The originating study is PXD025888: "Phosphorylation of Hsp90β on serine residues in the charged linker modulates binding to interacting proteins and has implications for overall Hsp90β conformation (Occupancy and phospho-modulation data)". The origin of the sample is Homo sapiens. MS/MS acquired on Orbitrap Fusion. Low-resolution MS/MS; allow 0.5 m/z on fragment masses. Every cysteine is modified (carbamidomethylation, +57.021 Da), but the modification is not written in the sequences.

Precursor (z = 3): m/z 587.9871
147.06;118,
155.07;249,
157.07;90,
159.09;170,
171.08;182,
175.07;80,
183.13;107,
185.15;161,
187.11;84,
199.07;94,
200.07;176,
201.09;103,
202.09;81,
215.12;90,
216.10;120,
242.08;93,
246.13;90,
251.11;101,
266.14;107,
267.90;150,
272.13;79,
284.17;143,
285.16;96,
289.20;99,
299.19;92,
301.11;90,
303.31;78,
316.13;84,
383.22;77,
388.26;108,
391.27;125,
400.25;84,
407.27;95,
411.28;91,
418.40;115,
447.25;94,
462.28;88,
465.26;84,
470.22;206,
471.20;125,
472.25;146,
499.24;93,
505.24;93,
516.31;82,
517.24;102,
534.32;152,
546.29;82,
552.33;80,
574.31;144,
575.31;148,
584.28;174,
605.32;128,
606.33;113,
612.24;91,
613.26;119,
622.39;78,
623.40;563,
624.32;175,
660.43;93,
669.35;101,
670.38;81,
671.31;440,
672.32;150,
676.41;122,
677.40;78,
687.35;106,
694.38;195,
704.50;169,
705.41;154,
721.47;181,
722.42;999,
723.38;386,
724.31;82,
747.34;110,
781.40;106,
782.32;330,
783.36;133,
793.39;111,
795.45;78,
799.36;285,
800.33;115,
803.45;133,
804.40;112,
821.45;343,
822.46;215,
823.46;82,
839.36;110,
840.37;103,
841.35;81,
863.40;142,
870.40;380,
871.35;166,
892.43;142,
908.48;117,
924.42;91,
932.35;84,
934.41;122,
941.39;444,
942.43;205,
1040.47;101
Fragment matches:
- y1, 155.07
- imm. W, 159.09
- y2-18, 266.14
- y2, 284.17
- b6-18^2+, 303.31
- b8^2+, 411.28
- b4-18 or b9^2+, 447.25
- b4, 465.26
- y3, 470.22
- b5-18, 534.32
- b11^2+, 546.29
- b5, 552.33
- y4, 584.28
- b6-18, 605.32
- b6, 623.40
- b6 iso1, 624.32
- y5, 671.31
- y5 iso1, 672.32
- b7, 722.42
- b7 iso1, 723.38
- y6-18, 781.40
- y6-17, 782.32
- y6-17 iso1, 783.36
- b15-18^2+, 795.45
- y6, 799.36
- y6 iso1, 800.33
- b8, 821.45
- b8 iso1, 822.46
- y7, 870.40
- y7 iso1, 871.35
- b9, 892.43
- y8, 941.39
- y8 iso1, 942.43
- y9, 1040.47
Assignment: K(+8.01)TNLSAVVAAQSNWEK(+8.01), near certain
Mods: a heavy SILAC label on K1 and a heavy SILAC label on K16 | Molecular formula: C64[13C]12H124N18[15N]4O25 | Monoisotopic mass: 1760.9392 Da | Error: +0.2 ppm | From protein: Signal recognition particle subunit SRP72 (SRP72, O76094) | Organism: Homo sapiens | Order not fixed by the main ion series: K1-L4